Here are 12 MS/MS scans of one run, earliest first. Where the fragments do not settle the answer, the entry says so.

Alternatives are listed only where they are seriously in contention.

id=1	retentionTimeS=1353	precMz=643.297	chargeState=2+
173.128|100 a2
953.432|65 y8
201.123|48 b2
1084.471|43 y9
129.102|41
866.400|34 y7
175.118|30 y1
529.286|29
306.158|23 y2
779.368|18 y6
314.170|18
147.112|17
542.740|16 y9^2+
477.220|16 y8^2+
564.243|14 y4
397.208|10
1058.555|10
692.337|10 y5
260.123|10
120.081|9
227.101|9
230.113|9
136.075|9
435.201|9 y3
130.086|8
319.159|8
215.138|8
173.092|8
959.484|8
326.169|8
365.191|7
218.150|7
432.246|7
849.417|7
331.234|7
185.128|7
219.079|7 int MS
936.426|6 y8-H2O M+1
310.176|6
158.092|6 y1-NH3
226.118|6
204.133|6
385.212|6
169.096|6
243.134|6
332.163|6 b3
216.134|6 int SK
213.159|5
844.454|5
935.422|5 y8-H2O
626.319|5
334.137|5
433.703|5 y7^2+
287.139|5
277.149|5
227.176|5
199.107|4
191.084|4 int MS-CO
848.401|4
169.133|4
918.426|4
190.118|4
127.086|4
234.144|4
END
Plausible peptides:
1. SLMSSSKEEMR isolated at M+1 - 99%
Theoretical neutral mass: 1283.5850 Da
Backbone bonds with an ion: 9 of 10
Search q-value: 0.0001

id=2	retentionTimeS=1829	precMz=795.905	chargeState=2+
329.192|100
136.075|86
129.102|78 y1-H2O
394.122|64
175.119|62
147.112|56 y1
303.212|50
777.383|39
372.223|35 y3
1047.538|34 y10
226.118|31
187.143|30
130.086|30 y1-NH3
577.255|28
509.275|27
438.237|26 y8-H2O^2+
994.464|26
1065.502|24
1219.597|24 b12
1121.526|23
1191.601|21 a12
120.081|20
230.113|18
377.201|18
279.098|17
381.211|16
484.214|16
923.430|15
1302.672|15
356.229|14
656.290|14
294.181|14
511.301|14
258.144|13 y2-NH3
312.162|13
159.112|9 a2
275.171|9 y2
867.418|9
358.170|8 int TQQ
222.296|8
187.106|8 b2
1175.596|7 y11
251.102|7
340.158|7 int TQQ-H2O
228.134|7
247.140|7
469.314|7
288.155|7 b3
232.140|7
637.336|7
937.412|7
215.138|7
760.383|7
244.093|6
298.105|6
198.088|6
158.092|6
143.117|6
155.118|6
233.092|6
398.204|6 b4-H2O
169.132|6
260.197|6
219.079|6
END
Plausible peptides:
1. SVTQQPGSEVIAPQK + a sodium ion in place of a proton (+21.982 Da) (site open) - 90%

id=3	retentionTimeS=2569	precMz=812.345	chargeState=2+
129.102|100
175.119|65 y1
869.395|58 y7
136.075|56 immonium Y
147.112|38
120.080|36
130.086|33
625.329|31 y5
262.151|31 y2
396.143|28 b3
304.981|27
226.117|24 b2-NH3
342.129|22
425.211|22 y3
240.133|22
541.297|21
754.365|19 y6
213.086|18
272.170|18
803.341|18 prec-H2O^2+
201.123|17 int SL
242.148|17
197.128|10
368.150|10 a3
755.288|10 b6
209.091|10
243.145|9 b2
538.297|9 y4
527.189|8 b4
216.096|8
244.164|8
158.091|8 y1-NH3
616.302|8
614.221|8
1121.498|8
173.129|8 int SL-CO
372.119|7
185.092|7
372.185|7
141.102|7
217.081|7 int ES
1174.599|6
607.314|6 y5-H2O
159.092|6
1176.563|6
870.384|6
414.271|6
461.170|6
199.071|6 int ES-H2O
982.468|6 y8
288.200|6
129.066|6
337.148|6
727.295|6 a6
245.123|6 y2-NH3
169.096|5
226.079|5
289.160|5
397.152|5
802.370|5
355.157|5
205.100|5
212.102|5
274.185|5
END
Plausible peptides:
1. NKEMDIDESLYSR with an aluminium ion in place of three protons (+23.958 Da) (unlocalised) - 80%
2. KNEMDIDESLYSR with an aluminium ion in place of three protons (+23.958 Da); the site is not settled - 10%
Two adjacent residues could be the other way round.

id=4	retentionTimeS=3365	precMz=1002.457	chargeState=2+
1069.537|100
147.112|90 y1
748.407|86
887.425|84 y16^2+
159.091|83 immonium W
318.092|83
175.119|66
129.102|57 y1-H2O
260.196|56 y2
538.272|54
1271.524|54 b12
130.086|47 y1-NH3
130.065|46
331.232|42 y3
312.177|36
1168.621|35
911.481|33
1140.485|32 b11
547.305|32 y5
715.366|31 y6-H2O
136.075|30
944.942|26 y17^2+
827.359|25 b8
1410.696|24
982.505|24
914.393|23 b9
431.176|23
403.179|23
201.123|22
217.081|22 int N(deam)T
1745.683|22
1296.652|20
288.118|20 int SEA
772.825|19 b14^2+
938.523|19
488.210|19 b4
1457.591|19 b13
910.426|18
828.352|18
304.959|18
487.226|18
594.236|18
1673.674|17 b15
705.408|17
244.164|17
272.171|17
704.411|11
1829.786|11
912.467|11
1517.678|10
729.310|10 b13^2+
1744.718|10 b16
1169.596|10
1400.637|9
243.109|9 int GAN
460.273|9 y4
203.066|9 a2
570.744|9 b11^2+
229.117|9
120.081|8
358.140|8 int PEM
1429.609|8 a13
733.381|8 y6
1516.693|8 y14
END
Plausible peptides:
1. DN(deam)TRPGANSPEMWSEAIK - 90%
2. DNTRPGAN(deam)SPEMWSEAIK - 5%
Positional isomers that this scan does not fully resolve.
Theoretical neutral mass: 2002.9055 Da
Backbone bonds with an ion: 12 of 17
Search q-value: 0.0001

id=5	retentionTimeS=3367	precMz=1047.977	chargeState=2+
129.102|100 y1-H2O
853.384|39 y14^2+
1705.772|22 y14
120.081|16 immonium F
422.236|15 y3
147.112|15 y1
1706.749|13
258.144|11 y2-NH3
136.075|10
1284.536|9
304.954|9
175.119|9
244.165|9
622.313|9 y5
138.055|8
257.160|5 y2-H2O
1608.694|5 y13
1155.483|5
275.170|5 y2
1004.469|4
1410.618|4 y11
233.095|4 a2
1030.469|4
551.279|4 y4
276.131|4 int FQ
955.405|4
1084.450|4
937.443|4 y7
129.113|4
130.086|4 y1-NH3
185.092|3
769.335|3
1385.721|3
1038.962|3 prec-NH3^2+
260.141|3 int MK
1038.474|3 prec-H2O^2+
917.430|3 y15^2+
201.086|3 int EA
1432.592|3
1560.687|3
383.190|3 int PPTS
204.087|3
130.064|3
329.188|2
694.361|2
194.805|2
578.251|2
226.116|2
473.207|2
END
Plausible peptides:
1. EMKPPTSQEEWEAEFQK isolated at M+1 - 99%
Theoretical neutral mass: 2092.9412 Da
Backbone bonds with an ion: 10 of 16
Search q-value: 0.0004

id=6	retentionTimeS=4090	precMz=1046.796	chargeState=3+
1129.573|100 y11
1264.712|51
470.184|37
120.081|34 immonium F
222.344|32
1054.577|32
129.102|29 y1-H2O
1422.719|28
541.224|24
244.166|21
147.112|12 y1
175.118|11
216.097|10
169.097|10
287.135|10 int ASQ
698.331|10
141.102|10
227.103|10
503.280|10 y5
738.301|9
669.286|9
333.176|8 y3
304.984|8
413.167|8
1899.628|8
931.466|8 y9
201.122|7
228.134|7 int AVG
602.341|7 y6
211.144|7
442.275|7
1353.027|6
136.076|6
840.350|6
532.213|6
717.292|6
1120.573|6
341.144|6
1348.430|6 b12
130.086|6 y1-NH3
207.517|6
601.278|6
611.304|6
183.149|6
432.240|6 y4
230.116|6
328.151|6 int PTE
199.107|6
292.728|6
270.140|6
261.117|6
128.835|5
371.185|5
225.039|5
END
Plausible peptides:
1. GSSAEC(cam)NEHC(cam)SELFASQIPTEAEVAVGEK isolated at M+2 - 90%
Theoretical neutral mass: 3135.3761 Da
Backbone bonds with an ion: 8 of 28
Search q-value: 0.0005

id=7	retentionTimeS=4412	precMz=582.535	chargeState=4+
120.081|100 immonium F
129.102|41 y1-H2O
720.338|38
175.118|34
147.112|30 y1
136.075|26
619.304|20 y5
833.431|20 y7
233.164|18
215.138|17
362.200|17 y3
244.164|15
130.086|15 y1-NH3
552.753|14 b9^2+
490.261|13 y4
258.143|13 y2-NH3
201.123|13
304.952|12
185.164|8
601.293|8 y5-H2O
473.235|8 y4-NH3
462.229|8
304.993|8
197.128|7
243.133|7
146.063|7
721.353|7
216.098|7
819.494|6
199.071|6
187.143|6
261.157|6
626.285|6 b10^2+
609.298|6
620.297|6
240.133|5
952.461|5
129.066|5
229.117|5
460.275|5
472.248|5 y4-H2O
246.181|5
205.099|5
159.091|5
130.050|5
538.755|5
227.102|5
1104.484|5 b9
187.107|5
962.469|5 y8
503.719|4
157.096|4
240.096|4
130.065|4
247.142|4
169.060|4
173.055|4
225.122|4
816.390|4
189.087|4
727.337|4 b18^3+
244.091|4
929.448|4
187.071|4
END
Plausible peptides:
1. REKDDTMVEFLELTEQSQK isolated at M+1 - 90%
Theoretical neutral mass: 2325.1158 Da
Backbone bonds with an ion: 8 of 18
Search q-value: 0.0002

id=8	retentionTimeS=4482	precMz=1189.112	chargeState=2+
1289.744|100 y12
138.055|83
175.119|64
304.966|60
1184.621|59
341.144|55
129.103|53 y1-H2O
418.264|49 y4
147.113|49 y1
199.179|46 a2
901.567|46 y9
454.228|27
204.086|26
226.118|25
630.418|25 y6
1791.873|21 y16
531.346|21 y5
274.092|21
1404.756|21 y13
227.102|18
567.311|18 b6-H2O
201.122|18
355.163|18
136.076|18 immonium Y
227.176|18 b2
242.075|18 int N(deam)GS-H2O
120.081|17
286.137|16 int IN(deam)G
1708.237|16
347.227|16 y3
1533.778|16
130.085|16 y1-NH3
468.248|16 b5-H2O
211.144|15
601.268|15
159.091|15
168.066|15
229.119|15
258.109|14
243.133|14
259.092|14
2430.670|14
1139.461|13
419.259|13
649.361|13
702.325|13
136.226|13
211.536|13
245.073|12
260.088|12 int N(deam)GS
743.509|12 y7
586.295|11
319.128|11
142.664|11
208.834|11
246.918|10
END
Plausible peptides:
1. LIN(deam)GSVEEEDPYQGTIVLATVK isolated at M+1 - 90%
Theoretical neutral mass: 2375.2108 Da
Backbone bonds with an ion: 11 of 21

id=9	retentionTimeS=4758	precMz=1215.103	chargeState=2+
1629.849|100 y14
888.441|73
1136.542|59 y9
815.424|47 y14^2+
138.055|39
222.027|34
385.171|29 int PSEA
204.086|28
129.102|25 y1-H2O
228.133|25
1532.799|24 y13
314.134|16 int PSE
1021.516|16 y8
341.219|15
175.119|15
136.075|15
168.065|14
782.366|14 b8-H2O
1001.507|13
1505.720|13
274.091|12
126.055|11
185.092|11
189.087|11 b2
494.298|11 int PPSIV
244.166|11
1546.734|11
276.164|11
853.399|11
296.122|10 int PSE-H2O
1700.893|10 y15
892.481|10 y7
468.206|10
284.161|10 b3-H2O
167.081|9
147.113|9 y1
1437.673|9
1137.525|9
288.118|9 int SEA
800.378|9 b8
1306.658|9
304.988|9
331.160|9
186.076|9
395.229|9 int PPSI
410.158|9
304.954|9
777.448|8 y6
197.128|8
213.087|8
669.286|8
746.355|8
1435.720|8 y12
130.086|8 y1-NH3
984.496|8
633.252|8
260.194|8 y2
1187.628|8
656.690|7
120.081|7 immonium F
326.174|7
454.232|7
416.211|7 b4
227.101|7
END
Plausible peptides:
1. TSINPSEAPPSIVN(deam)EDFLQELK - 99%
Theoretical neutral mass: 2428.2010 Da
Backbone bonds with an ion: 12 of 21
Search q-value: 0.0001

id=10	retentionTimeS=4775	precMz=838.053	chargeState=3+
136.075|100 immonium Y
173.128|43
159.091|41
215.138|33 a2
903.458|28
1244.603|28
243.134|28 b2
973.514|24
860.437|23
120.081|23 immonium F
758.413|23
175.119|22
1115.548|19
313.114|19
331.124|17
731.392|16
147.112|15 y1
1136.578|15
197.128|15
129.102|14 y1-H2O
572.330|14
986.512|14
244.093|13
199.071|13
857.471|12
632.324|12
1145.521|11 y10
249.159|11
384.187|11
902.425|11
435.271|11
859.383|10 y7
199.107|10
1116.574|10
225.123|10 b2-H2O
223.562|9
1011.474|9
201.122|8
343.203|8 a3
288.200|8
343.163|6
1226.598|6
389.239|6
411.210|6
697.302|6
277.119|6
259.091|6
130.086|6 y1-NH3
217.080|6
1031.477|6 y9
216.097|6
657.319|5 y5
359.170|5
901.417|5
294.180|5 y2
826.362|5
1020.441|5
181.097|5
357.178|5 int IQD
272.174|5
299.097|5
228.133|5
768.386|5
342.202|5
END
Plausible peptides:
1. EIQDDM(ox)QTLYINTASDSFEFK isolated at M+1 - 70%
2. none of these - 30%

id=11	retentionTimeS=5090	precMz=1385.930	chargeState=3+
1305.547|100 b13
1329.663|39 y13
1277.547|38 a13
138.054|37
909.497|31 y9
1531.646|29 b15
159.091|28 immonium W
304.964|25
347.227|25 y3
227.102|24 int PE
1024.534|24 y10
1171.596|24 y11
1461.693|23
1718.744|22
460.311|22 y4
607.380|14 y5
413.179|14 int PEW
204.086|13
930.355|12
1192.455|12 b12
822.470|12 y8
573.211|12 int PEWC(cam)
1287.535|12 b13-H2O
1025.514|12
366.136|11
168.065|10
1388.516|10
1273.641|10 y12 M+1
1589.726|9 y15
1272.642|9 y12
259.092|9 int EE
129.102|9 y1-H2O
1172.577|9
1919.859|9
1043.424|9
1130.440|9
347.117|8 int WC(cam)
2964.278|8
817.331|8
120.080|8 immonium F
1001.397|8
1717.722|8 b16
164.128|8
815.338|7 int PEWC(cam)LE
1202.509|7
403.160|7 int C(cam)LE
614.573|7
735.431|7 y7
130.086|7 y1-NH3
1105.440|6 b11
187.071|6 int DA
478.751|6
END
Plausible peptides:
1. SGSGSIDDDRDSLPEWC(cam)LEDAEEEMGTFDSSGAFLSLK isolated at M+3 - 90%
Theoretical neutral mass: 4151.7736 Da
Backbone bonds with an ion: 16 of 37
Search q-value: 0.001

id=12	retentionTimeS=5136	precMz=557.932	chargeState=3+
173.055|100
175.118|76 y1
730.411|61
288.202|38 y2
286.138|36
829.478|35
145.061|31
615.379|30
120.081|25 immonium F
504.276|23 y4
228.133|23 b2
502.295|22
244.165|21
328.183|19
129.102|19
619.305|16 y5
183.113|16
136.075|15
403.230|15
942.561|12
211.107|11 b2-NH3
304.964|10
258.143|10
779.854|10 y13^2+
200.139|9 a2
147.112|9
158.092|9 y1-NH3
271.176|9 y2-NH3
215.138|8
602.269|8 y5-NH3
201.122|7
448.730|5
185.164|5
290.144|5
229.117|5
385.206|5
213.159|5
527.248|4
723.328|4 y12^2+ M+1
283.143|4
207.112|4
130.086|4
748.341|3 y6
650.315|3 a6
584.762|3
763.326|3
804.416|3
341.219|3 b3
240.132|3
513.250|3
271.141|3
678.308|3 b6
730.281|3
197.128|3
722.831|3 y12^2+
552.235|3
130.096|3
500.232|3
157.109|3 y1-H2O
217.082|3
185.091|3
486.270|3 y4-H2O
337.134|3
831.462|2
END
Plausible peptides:
1. LNLVEAFVEDSELR, carrying a calcium ion in place of two protons (+37.947 Da) at an undetermined site - 90%

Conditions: The material is from Mus musculus. Conditions of this sample: material: male germ cells; fraction: fraction 1. The peptides result from digestion with trypsin. These are HCD spectra acquired on Q Exactive HF.